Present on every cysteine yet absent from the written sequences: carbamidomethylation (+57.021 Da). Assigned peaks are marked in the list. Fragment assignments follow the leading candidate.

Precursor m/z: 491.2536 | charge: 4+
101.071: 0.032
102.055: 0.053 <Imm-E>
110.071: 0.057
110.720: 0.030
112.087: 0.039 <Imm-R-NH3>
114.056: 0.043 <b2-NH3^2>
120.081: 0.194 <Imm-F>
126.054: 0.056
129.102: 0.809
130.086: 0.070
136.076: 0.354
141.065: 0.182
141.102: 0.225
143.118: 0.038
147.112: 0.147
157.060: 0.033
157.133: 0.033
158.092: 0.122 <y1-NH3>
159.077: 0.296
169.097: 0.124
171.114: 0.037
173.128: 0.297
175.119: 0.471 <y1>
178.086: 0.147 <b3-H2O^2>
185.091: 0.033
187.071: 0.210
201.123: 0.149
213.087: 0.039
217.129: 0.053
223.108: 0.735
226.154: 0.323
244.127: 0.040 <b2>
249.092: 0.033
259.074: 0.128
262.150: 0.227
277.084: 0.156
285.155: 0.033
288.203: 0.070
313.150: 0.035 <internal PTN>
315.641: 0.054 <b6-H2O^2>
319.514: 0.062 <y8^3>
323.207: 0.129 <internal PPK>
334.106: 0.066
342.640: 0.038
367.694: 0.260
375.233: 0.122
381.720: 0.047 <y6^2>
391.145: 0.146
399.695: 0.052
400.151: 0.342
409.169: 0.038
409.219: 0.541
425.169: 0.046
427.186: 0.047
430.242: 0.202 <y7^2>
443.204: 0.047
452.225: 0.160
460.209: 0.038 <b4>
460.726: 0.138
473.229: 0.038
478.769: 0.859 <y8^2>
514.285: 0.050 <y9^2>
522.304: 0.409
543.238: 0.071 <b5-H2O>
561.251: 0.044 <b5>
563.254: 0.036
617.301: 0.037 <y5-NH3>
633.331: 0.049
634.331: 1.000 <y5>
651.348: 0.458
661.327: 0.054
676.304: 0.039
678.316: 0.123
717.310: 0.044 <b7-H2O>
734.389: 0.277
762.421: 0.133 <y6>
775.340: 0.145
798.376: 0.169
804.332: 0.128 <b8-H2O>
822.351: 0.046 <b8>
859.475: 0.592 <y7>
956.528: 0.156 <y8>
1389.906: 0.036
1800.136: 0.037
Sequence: KDESTSSSLAPPKPTNFR
Certainty: 0.99
Not ruled out: none found
Chemical formula: C84H136N24O30; Error: -0.1 ppm; Explained intensity: 35%; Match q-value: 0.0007; Species: Phaeodactylum tricornutum; Measured neutral mass: 1960.985 Da; Residues whose order the peaks leave open: K1-D2, E3-S4, P14-F17

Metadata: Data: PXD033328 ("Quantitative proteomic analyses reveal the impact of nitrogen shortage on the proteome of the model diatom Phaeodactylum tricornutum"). The sample comes from Phaeodactylum tricornutum. The study provides a reference proteome of the model diatom Phaeodactylum tricornutum under nitrogen shortage. Cells were grown for 7 days in triplicate flasks in nitrogen-rich (10N10P) or nitrate-free (00N10P) artificial seawater medium, and proteomes were compared by label-free quantitative proteomics. Sample conditions: strain: Pt1 CCMP2561; material: cells; time: 7 days. The digest was prepared with trypsin. Instrument and fragmentation method: Q Exactive HF, HCD.